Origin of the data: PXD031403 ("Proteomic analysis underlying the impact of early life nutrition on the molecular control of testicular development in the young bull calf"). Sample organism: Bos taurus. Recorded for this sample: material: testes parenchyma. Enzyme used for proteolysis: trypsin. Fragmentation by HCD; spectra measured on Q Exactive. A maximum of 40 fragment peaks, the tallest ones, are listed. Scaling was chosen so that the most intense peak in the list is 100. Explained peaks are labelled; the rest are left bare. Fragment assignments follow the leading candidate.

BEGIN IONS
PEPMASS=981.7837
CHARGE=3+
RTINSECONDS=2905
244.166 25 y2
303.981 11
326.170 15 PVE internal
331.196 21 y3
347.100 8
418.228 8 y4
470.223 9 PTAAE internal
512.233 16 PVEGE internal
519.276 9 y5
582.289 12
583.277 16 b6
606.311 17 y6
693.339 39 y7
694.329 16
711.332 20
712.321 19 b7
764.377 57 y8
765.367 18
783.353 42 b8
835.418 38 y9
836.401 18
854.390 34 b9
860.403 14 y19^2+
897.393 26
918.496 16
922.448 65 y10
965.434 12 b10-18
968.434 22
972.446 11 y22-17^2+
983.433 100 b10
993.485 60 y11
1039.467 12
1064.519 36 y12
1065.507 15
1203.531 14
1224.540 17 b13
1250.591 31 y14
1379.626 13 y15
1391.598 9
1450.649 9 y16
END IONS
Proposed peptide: EAPVEGEAAEPGSPTAAEGEAASAASSTSSPK
Assignment confidence: very strong
Competing matches: n/a
Mods: none
Formula: C120H191N33O53
Precursor error: +0.9 ppm
Share of listed intensity explained: 77%
Bonds covered: 20 of 31
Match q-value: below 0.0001
Protein: Myristoylated alanine-rich C-kinase substrate (MARCKS, P12624)
Residues: 105-136
Measured neutral mass: 2942.329 Da